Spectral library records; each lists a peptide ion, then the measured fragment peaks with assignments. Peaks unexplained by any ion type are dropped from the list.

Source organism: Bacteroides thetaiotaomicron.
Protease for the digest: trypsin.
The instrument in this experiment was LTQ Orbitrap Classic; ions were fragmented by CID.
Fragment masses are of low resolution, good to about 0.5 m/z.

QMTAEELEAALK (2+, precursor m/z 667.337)
344.16:1.4 [b3-NH3]
402.31:3.7 [y4]
415.14:3.0 [b4-NH3]
531.42:4.9 [y5]
544.25:1.9 [b5-NH3]
644.43:5.9 [y6]
645.56:2.0 [y6 isotope]
658.45:100.0 [precursor-H2O++]
773.48:9.1 [y7]
902.51:8.3 [y8]
973.67:2.0 [y9]
986.40:2.2 [b9-NH3]
1057.34:4.1 [b10-NH3]
Certainty: confident, 99%